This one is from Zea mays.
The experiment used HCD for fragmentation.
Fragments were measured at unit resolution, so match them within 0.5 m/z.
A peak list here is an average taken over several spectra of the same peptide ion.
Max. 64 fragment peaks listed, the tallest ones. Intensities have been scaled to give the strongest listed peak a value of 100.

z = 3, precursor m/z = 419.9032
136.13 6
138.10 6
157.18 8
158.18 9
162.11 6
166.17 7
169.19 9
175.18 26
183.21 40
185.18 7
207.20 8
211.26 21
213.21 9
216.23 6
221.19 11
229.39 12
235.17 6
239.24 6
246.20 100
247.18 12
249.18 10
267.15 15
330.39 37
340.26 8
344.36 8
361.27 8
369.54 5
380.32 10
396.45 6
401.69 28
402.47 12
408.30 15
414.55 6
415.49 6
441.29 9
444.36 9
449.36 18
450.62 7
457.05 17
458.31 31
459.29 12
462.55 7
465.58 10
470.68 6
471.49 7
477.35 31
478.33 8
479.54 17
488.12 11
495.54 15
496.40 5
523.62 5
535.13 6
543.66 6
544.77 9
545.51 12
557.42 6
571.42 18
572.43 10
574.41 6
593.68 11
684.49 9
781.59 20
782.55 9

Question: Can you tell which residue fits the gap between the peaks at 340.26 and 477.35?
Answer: For a gap of 137.09, the match is histidine (H), with residue mass 137.06.

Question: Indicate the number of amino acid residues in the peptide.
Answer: 11 residues long.

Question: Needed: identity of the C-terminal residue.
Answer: That is arginine (R).

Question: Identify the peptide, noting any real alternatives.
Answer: PIEHPLLPDAR
Match probability: 0.99

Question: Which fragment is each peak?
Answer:
157.18: y1-H2O
158.18: y1-NH3
175.18: y1
183.21: a2
211.26: b2
239.24: b4 2+
246.20: y2
340.26: b3
361.27: y3
441.29: y4-NH3
449.36: b8 2+ or a4
458.31: y4
477.35: b4
478.33: b4 13C
571.42: y5
574.41: b5
684.49: y6
781.59: y7

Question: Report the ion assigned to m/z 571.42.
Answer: The signal at m/z 571.42 corresponds to y5, namely the last 5 residues (LPDAR), charge 1+.